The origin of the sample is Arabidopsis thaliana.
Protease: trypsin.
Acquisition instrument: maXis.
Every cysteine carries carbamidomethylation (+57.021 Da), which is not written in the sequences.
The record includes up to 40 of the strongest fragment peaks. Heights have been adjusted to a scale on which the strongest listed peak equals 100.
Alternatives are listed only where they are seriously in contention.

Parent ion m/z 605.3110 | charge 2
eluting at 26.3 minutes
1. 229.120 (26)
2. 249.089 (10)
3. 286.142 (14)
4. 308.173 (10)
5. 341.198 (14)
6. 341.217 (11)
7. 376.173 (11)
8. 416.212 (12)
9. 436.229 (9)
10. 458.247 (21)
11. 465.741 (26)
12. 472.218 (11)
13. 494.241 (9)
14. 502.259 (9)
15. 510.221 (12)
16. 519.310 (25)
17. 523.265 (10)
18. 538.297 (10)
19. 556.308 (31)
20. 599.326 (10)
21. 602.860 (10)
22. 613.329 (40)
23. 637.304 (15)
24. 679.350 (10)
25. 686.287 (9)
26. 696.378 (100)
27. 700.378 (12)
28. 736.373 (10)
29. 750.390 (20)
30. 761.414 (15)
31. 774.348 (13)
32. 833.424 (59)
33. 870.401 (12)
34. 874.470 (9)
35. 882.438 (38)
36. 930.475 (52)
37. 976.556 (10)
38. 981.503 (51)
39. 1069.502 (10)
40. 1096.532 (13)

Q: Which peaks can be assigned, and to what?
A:
229.12: b2
286.14: b3
519.31: y5
761.41: y7
981.50: y9
1096.53: y10

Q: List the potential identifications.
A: IDGYNQASTIK
Reliability: 99%
Other possibilities: none

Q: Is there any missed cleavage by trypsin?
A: Missed sites: 0.